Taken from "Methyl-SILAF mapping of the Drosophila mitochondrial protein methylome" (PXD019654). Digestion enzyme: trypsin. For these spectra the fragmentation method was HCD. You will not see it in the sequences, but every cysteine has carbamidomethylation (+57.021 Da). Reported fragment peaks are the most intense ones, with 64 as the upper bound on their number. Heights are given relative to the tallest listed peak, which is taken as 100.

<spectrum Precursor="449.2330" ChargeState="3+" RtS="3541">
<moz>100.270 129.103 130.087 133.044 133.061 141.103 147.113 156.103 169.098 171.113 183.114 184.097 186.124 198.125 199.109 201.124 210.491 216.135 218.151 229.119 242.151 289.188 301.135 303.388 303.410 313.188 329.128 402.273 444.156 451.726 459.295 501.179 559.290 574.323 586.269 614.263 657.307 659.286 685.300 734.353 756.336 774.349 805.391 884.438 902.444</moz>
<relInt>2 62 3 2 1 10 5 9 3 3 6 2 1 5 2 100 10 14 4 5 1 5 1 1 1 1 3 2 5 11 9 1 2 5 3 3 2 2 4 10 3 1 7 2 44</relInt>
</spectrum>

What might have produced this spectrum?
DISKPACDGLAAK
Confidence in the match: firm, 99%
Other candidates: none in contention

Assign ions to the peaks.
{"y1": 147.113, "y2": 218.151, "y3": 289.188, "y4": 402.273, "y5": 459.295, "y6": 574.323, "y7": 734.353, "y8": 805.391, "y9": 902.444, "y9^2+": 451.726, "y11^2+": 559.290, "b2": 229.119, "y1-H2O": 129.103, "y1-NH3": 130.087, "y9-H2O": 884.438, "a2": 201.124, "int. PA-CO": 141.103, "int. PA": 169.098, "int. GL": 171.113, "int. SK-H2O": 198.125, "int. SK": 216.135, "int. GLA": 242.151, "int. SKP": 313.188, "int. PAC": 329.128, "int. PACD": 444.156, "int. PACDG": 501.179, "int. PACDGL": 614.263, "imm. C(cam)": 133.044}

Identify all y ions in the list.
y1, y2, y3, y4, y5, y6, y7, y8, y9 and y11.

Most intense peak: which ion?
At m/z 201.124: a2, corresponding to the first 2 residues (DI), charge 1+, minus CO.

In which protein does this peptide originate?
3-hydroxyisobutyrate dehydrogenase, mitochondrial (Hibadh, Q9V8M5), residues 58 to 70; it is shared, with other genes numbering 1.